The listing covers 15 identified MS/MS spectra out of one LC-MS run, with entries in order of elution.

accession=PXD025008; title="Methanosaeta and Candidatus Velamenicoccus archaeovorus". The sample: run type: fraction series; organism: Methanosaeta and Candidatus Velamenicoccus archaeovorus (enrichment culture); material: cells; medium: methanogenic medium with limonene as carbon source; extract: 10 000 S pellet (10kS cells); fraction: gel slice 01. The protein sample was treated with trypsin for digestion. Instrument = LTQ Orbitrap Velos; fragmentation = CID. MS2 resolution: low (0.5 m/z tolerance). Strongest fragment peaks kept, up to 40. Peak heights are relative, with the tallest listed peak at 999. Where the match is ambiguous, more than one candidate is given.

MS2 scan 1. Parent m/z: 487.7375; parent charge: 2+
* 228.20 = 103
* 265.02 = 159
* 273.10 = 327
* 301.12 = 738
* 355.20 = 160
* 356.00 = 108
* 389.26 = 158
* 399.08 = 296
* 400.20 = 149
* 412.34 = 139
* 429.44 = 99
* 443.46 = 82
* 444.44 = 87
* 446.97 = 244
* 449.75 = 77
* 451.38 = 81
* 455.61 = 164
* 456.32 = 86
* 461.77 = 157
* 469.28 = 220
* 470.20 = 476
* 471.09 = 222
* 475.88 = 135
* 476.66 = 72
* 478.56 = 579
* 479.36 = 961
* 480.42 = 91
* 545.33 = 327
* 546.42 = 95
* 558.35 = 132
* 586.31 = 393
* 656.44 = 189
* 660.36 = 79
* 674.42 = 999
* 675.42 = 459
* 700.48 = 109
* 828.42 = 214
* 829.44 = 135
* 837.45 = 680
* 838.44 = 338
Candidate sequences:
* HYEGVNQK (0.99)
Mods: none
Mass error: -1.3 ppm
Backbone bonds with an ion: 6 of 7
Order taken from the database: G4-V5
Ion assignments: 674.42 = y6, 301.12 = b2, 837.45 = y7, 478.56 = precursor-H2O^2+, 675.42 = y6 isotope, 586.31 = b5, 838.44 = y7 isotope, 273.10 = a2 or y5^2+, 545.33 = y5, 469.28 = b4-H2O, 828.42 = b7, 389.26 = y3, 829.44 = b7 isotope, 558.35 = a5, 700.48 = b6, 546.42 = y5 isotope

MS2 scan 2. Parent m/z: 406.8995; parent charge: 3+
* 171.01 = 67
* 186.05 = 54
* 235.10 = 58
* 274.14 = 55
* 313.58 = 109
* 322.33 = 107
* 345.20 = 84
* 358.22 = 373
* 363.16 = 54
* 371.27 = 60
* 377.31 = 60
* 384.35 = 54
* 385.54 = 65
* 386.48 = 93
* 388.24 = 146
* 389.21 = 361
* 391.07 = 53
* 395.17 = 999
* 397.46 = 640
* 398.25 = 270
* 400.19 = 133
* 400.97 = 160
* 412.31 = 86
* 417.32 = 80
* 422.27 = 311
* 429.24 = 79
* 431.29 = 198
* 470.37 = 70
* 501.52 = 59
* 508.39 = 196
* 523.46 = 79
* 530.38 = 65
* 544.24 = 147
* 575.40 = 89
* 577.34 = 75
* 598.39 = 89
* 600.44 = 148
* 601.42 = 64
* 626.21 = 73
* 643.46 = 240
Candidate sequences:
* GKIIYNTAPNK (0.99)
Mods: none
Mass error: -0.1 ppm
Backbone bonds with an ion: 7 of 10
Order taken from the database: P9-K11
Ion assignments: 358.22 = y3, 422.27 = b8-H2O^2+, 431.29 = b8^2+, 508.39 = y9-H2O^2+, 400.97 = precursor-H2O^3+, 388.24 = y10^3+, 575.40 = b5, 412.31 = b4, 345.20 = b6^2+, 429.24 = y4, 530.38 = y5, 186.05 = b2

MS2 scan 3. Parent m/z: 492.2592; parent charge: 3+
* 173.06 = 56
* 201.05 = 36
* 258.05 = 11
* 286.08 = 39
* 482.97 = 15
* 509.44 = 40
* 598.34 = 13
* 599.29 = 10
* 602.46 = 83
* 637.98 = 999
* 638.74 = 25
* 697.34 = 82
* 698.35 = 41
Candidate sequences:
* TVAWGATEKEVQR (0.90)
Mods: none
Mass error: -1.2 ppm
Backbone bonds with an ion: 3 of 12
Order taken from the database: T1-V2, G5-R13
Ion assignments: 637.98 = y11^2+, 602.46 = y10^2+, 173.06 = a2, 509.44 = y9^2+, 286.08 = y2-NH3, 201.05 = b2

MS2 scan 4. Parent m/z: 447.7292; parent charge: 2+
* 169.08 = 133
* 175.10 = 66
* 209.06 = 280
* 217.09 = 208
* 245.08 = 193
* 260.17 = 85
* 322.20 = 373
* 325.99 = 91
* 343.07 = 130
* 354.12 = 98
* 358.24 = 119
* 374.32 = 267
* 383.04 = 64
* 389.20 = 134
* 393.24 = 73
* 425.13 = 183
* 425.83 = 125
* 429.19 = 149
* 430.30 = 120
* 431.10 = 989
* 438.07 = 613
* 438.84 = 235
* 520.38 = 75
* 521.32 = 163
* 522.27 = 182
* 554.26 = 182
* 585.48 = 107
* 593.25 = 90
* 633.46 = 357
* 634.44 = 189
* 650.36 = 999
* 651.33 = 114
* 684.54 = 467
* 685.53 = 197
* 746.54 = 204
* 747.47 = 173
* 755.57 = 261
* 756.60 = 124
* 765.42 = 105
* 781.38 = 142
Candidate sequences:
* IMEQAFR (0.99)
Mods: none
Mass error: +1.0 ppm
Backbone bonds with an ion: 6 of 6
Order taken from the database: none
Ion assignments: 650.36 = y5, 322.20 = y2, 374.32 = b3, 217.09 = a2, 245.08 = b2, 521.32 = y4, 781.38 = y6, 651.33 = y5 isotope, 393.24 = y3, 175.10 = y1

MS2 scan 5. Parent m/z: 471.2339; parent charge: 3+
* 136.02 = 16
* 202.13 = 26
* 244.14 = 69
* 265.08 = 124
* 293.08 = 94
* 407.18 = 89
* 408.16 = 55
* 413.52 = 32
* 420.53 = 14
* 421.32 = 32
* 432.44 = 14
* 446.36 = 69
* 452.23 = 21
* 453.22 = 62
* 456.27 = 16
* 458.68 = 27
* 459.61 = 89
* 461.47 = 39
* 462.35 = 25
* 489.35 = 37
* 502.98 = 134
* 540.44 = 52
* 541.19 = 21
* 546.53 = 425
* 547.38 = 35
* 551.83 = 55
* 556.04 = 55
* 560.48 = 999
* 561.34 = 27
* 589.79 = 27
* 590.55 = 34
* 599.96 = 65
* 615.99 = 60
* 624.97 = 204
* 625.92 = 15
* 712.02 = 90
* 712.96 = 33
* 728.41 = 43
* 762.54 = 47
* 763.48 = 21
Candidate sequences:
* YEDIKENITMR (0.99)
Mods: none
Mass error: -1.0 ppm
Backbone bonds with an ion: 5 of 10
Order taken from the database: K5-I8, T9-R11
Ion assignments: 560.48 = y9^2+, 624.97 = y10^2+, 502.98 = y8^2+, 265.08 = a2, 293.08 = b2, 407.18 = y3, 446.36 = y7^2+

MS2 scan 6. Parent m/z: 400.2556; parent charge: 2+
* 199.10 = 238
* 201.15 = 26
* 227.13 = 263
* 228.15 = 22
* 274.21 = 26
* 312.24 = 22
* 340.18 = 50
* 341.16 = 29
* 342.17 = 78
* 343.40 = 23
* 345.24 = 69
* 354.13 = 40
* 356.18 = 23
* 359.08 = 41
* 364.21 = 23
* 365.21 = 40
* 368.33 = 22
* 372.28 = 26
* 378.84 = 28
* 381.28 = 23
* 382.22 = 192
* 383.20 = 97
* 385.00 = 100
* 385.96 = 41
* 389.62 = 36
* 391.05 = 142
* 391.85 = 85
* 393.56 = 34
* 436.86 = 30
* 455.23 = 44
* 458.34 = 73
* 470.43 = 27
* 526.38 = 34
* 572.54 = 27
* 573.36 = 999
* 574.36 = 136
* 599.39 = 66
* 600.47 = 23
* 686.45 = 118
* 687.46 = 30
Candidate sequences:
* ILDLAVR (0.99)
Mods: none
Mass error: +0.4 ppm
Backbone bonds with an ion: 5 of 6
Order taken from the database: V6-R7
Ion assignments: 573.36 = y5, 227.13 = b2, 199.10 = a2, 391.05 = precursor-H2O^2+, 574.36 = y5 isotope, 686.45 = y6, 342.17 = b3, 458.34 = y4, 345.24 = y3, 455.23 = b4, 526.38 = b5, 687.46 = y6 isotope, 274.21 = y2

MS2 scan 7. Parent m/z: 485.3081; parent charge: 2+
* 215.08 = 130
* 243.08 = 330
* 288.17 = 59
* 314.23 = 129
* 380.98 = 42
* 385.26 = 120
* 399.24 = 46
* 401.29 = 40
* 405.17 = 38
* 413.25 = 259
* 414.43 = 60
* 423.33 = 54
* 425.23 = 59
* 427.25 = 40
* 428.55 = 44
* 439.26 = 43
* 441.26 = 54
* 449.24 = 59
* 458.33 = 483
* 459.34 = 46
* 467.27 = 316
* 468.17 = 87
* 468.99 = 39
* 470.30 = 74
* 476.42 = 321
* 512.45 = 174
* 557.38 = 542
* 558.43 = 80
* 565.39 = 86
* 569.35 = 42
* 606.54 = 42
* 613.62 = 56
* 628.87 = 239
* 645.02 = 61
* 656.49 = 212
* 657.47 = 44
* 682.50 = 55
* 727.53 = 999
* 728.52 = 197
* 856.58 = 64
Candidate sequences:
* IEAVVGIIR (0.99)
Mods: none
Mass error: -0.2 ppm
Backbone bonds with an ion: 7 of 8
Order taken from the database: I8-R9
Ion assignments: 727.53 = y7, 557.38 = y5, 458.33 = y4, 243.08 = b2, 476.42 = precursor-H2O^2+, 413.25 = b4, 656.49 = y6, 728.52 = y7 isotope, 512.45 = b5, 215.08 = a2, 314.23 = b3, 385.26 = a4, 558.43 = y5 isotope, 856.58 = y8, 414.43 = b4 isotope, 288.17 = y2, 682.50 = b7, 441.26 = y4-NH3, 459.34 = y4 isotope, 657.47 = y6 isotope, 569.35 = b6, 401.29 = y3

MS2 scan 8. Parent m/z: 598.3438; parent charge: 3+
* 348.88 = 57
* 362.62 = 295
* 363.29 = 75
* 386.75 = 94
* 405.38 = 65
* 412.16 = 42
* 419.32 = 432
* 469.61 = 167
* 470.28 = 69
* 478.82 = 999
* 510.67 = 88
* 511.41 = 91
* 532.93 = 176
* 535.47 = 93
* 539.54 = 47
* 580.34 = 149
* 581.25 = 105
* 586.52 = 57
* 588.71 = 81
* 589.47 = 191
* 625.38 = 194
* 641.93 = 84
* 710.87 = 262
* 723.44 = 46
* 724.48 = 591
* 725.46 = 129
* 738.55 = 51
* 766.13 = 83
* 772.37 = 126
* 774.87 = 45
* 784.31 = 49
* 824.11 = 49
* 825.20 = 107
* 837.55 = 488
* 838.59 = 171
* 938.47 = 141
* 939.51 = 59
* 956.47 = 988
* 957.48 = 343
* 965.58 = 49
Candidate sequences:
* KIVAVNVLPSPEEIER (0.90)
Mods: none
Mass error: +0.1 ppm
Backbone bonds with an ion: 6 of 15
Order taken from the database: K1-A4, P9-S10, P11-R16
Ion assignments: 478.82 = y8^2+, 956.47 = y8, 724.48 = b7, 837.55 = b8, 419.32 = b8^2+, 957.48 = y8 isotope, 625.38 = b6, 838.59 = b8 isotope, 938.47 = y8-H2O, 725.46 = b7 isotope, 772.37 = y6, 386.75 = y6^2+, 535.47 = y9^2+, 511.41 = b5, 641.93 = y11^2+, 939.51 = y8-H2O isotope, 824.11 = y15-H2O^2+, 412.16 = b4

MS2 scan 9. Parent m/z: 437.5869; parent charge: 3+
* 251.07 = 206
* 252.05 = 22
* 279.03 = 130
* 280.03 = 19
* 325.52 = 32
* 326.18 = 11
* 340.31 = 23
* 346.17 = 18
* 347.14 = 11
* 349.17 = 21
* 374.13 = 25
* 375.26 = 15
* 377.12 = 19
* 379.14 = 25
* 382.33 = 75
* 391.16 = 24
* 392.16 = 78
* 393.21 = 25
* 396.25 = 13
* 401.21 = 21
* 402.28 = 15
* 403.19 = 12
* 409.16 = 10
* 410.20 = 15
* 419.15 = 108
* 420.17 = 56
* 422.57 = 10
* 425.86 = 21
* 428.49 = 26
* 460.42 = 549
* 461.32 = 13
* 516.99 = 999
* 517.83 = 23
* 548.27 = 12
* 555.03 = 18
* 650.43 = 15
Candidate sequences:
* DYLGVLGHPLVK (0.90)
Mods: none
Mass error: -0.4 ppm
Backbone bonds with an ion: 4 of 11
Order taken from the database: D1-Y2, G4-V5, L6-H8, P9-K12
Ion assignments: 516.99 = y10^2+, 460.42 = y9^2+, 251.07 = a2, 279.03 = b2, 419.15 = b8-H2O^2+, 392.16 = b3, 382.33 = y7^2+, 428.49 = b8^2+, 393.21 = b3 isotope, 374.13 = b3-H2O

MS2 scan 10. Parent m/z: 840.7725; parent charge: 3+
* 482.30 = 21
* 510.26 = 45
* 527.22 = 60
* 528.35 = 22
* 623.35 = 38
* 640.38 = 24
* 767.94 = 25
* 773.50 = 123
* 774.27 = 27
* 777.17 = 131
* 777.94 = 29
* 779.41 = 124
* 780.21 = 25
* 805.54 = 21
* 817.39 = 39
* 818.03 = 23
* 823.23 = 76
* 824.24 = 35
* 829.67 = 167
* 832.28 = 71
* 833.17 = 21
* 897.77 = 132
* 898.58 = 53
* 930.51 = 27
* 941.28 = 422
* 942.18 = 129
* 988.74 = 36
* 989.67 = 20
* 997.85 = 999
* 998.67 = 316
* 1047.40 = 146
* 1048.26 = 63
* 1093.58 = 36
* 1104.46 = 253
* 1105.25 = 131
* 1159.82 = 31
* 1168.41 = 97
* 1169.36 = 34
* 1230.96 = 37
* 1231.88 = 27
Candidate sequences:
* ANQNVLSLQGELTSTENKISFAR (0.90)
Mods: none
Mass error: -0.9 ppm
Backbone bonds with an ion: 7 of 22
Order taken from the database: A1-N2, L8-Q9, G10-R23
Ion assignments: 997.85 = y18^2+, 941.28 = y17^2+, 1104.46 = y20^2+, 1047.40 = y19^2+, 897.77 = y16^2+, 777.17 = y14^2+, 1168.41 = y21^2+, 527.22 = b5, 510.26 = b5-NH3, 623.35 = b6-NH3, 640.38 = b6, 528.35 = b5 isotope

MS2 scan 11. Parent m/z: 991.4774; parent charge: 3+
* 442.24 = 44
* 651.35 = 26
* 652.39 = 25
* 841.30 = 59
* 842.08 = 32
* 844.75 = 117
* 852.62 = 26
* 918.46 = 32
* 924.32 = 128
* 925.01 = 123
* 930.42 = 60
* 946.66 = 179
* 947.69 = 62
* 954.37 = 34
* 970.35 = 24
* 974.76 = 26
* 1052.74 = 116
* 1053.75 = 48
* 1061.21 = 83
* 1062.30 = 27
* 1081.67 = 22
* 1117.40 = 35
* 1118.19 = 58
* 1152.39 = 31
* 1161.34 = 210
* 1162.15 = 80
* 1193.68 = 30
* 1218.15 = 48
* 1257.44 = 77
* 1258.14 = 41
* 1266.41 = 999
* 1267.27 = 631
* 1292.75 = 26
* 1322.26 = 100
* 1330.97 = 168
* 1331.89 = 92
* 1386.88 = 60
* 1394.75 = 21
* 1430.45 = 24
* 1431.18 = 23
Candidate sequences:
* IAQEPISLQTPIGDEGDTHFGDFIEDK (0.90)
Mods: none
Mass error: +0.6 ppm
Backbone bonds with an ion: 10 of 26
Order taken from the database: P5-S7, Q9-T10, P11-I12, G13-H19, F20-D22, F23-K27
Ion assignments: 1266.41 = y23^2+, 1161.34 = y21^2+ or b22^2+, 946.66 = y17^2+, 1330.97 = y24^2+, 924.32 = y25-H2O^3+ or b18-H2O^2+, 844.75 = y23^3+, 1061.21 = y19^2+, 841.30 = y15^2+, 442.24 = b4, 1117.40 = y20^2+, 651.35 = y5, 852.62 = b8, 970.35 = y8, 1430.45 = y26^2+, 1081.67 = b10, 1394.75 = y25^2+

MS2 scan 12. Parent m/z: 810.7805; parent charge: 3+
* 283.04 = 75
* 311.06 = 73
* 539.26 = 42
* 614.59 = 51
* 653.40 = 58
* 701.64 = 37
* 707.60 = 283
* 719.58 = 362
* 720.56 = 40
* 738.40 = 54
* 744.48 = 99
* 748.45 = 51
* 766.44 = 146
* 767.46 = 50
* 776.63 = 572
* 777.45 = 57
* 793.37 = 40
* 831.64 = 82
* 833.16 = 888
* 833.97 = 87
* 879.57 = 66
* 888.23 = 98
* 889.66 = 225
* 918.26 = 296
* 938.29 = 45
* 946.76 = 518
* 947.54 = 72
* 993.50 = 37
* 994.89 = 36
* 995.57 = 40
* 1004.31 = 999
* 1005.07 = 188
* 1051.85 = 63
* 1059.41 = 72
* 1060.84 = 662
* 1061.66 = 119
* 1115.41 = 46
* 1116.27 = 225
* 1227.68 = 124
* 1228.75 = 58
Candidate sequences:
* FYIDGGIINPLPTDVLVEAGAKK (0.90)
Mods: none
Mass error: -0.4 ppm
Backbone bonds with an ion: 9 of 22
Order taken from the database: F1-Y2, P10-L11, P12-K23
Ion assignments: 1004.31 = y20^2+, 833.16 = y16^2+, 1060.84 = y21^2+, 776.63 = y15^2+, 946.76 = y19^2+, 719.58 = y14^2+, 918.26 = y18^2+, 707.60 = y21^3+, 889.66 = y17^2+, 766.44 = b7, 1227.68 = y12, 311.06 = b2, 879.57 = b8, 1051.85 = y21-H2O^2+, 653.40 = b6, 1228.75 = y12 isotope, 738.40 = a7, 614.59 = y12^2+, 748.45 = b7-H2O, 767.46 = b7 isotope, 539.26 = b4, 993.50 = b9

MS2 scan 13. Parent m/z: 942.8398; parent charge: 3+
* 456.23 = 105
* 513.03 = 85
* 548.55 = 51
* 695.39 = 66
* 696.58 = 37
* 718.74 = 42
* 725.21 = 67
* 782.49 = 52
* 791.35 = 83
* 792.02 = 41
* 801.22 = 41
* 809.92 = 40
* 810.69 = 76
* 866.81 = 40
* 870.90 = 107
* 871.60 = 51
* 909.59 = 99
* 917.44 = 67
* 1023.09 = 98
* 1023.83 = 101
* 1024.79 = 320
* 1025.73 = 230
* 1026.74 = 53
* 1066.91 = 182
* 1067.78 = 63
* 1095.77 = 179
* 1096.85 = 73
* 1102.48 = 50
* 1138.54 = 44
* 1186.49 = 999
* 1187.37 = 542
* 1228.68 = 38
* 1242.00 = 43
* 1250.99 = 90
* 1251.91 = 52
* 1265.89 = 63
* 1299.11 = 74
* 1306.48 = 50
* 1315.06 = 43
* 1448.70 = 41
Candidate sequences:
* TPQEPAASPDSFYGLGIAPGILDILKR (0.99)
Mods: none
Mass error: +0.4 ppm
Backbone bonds with an ion: 13 of 26
Order taken from the database: T1-P2, P5-A6, P9-F12, P19-R27
Ion assignments: 1186.49 = y23^2+, 1024.79 = y9, 1025.73 = y9 isotope, 1066.91 = y20^2+, 1095.77 = y10, 870.90 = y25-H2O^3+ or y7, 456.23 = b4, 909.59 = y26^3+ or y8-H2O, 1023.09 = y19^2+, 1250.99 = y24^2+, 513.03 = y9^2+, 791.35 = y23^3+ or y15-H2O^2+, 1096.85 = y10 isotope, 695.39 = b7, 1265.89 = y12, 782.49 = b8, 548.55 = y10^2+, 1102.48 = y21^2+, 1315.06 = y25^2+, 718.74 = y14^2+, 1448.70 = b14, 809.92 = b16^2+, 1228.68 = b12

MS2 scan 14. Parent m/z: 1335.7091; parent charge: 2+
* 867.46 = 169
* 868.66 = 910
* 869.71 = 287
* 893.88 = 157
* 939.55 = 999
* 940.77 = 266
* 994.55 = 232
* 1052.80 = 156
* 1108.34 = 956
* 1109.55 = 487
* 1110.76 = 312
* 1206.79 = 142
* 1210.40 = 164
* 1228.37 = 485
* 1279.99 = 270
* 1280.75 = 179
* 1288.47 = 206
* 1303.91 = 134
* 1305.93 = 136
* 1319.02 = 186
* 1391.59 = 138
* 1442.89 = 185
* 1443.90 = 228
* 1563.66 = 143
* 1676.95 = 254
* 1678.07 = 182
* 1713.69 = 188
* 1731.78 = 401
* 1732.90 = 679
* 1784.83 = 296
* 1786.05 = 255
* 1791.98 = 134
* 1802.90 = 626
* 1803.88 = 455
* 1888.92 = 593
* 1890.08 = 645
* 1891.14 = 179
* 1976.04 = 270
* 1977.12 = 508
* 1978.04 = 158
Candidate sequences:
* TPQEPAASPDSFYGLGIAPGILDILK (0.90)
Mods: none
Mass error: +3.1 ppm
Backbone bonds with an ion: 10 of 25
Order taken from the database: T1-E4, P5-A7, S11-F12, G14-G16, P19-K26
Ion assignments: 939.55 = y9, 1108.34 = y22^2+, 868.66 = y8, 1890.08 = y18 isotope, 1802.90 = b18, 1888.92 = y18, 1228.37 = b12, 1803.88 = b18 isotope, 1731.78 = b17, 1784.83 = b18-H2O, 869.71 = y8 isotope, 1279.99 = y13, 1976.04 = y19, 1676.95 = y16, 994.55 = b10, 1713.69 = b17-H2O, 1442.89 = y14, 1678.07 = y16 isotope, 1210.40 = b12-H2O, 1052.80 = y10, 1391.59 = b13, 1791.98 = y17

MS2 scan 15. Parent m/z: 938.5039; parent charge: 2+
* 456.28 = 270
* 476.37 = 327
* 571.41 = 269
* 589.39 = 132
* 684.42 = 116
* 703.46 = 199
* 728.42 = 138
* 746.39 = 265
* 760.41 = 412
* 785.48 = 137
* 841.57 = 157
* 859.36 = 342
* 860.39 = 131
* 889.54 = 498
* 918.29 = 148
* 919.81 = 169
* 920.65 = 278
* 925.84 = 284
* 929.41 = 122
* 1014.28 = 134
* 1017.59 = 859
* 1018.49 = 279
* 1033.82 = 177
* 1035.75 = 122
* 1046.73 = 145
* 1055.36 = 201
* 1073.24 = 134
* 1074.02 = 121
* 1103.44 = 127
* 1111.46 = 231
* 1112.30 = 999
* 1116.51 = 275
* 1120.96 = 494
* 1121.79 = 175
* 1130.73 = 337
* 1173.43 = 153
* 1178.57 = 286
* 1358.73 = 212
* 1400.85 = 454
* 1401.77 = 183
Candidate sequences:
* GLSFLDLIQEGNIGLMR (0.99)
Mods: none
Mass error: +0.4 ppm
Backbone bonds with an ion: 8 of 16
Order taken from the database: G1-L5, D6-L7, G14-R17
Ion assignments: 1017.59 = y9, 889.54 = y8, 1400.85 = b13, 760.41 = y7, 1130.73 = y10, 476.37 = y4, 1018.49 = y9 isotope, 571.41 = y5-H2O, 746.39 = b7, 1358.73 = y12, 703.46 = y6, 1401.77 = b13 isotope, 841.57 = b8-H2O, 728.42 = b7-H2O, 589.39 = y5, 929.41 = precursor-H2O^2+